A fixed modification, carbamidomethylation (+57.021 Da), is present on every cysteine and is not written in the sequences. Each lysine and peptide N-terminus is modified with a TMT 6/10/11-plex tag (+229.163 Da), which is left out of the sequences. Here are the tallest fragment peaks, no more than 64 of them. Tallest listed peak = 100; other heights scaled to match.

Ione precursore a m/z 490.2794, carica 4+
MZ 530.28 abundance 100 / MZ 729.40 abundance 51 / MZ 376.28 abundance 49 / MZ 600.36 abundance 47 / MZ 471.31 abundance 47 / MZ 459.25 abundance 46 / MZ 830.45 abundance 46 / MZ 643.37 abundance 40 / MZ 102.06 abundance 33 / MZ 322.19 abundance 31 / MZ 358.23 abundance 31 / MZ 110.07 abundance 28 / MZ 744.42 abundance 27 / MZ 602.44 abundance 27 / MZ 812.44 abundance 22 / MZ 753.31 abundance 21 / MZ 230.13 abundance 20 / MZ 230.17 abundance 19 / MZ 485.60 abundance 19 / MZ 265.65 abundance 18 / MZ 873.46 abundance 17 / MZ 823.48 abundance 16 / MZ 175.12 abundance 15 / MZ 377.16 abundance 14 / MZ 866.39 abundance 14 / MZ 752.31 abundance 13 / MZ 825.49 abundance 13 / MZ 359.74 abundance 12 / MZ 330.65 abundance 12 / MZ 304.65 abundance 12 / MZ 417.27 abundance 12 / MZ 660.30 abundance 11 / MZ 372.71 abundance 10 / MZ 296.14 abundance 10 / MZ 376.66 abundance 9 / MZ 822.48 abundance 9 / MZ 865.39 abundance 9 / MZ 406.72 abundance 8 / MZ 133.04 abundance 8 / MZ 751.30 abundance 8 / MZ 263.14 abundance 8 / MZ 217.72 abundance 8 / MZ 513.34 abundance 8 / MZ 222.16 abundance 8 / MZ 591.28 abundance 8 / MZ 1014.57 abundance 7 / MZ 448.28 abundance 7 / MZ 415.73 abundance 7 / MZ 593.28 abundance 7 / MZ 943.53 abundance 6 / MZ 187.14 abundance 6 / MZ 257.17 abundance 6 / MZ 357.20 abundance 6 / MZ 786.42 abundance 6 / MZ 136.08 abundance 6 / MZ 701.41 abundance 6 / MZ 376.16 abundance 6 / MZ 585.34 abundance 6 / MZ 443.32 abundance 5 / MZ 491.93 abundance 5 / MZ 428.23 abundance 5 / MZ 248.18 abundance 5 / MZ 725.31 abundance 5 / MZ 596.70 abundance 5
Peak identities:
102.06  imm E
110.07  imm H
136.08  imm Y
230.17  intact tag
257.17  y2²⁺
357.20  b4²⁺
376.28  y1
448.28  b2
513.34  y2
585.34  b3
Assignment: FAHQLVYDELHK, probable, 90%
PTMs: only the fixed ones
Formula: C86[13C]8H142N20[15N]2O23
Calculated monoisotopic mass: 1957.0827 Da
Precursor mass error: +2.9 ppm
Intensity explained: 15%
From protein: Muskelin (Mkln1, Q99PV3)
Residues: 585-596
Measured neutral mass: 1957.088 Da
Order taken from the database: F1-A2, L5-L10

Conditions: The sample was taken from Rattus norvegicus. Recorded for this sample: material: adenohypophysis; multiplexed conditions: negative control and GnRH (gonadorelin) treated. Digestion protease: trypsin. Data were collected with HCD fragmentation on Q Exactive HF.